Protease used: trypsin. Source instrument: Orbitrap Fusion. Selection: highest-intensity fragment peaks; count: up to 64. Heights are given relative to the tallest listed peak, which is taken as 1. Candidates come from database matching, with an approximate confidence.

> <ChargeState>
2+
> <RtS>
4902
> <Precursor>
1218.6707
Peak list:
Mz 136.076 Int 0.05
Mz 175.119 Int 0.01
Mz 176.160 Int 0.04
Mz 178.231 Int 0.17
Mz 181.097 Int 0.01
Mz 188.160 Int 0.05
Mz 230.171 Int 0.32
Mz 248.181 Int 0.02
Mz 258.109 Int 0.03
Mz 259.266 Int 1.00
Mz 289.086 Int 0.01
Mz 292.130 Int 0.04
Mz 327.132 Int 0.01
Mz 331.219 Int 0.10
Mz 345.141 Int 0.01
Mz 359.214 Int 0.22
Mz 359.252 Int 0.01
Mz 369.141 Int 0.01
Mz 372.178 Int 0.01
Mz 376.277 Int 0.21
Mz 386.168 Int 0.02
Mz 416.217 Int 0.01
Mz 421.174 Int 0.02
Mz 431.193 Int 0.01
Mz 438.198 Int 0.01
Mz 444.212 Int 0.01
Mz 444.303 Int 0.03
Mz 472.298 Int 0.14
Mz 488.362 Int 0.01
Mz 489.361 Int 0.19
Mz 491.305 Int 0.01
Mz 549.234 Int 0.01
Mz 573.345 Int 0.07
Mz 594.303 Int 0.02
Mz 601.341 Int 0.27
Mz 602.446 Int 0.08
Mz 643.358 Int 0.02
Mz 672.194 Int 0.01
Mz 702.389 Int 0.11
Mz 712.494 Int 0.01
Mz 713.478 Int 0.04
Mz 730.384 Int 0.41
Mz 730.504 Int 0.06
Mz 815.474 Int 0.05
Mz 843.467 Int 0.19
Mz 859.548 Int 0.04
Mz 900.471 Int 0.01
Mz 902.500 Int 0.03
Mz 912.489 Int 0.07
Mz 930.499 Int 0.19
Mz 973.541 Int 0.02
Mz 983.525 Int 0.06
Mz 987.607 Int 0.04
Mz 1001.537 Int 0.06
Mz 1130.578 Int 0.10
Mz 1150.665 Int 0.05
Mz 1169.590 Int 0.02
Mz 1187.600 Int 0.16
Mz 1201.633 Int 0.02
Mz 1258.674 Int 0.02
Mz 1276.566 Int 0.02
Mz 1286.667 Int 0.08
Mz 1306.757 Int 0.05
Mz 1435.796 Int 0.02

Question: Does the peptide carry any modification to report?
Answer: Yes, list a TMT 6/10/11-plex tag on the N-terminus and a TMT 6/10/11-plex tag on K17.

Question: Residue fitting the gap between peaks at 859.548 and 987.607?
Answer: Gap of 128.059 observed, consistent with residue mass 128.059 for glutamine (Q).

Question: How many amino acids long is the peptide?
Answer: Its length is 17 residues.

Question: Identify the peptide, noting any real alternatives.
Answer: [+229.1629]-ELEELSAEGVYQEQILK[+229.1629] - 99%

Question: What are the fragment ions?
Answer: imm. Y 136.076; whole tag 230.171; QE internal 258.109; YQ internal 292.130; a1 331.219; SAEG internal 345.141; b1 359.214; y1-NH3 359.252; LEE internal 372.178; y1 376.277; QEQ internal 386.168; YQE internal 421.174; a2 444.303; b2 472.298; y2 489.361; YQEQ internal 549.234; a3 573.345; b3 601.341; y3 602.446; a4 702.389; y4-H2O 712.494; y4-NH3 713.478; b4 730.384; y4 730.504; a5 815.474; b5 843.467; y5 859.548; a6 902.500; b6-H2O 912.489; b6 930.499; a7 973.541; b7-H2O 983.525; y6 987.607; b7 1001.537; b8 1130.578; y7 1150.665; b9-H2O 1169.590; b9 1187.600; a10 1258.674; b10 1286.667; y9 1306.757; y10 1435.796

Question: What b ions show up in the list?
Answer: b1, b2, b3, b4, b5, b6, b7, b8, b9 and b10.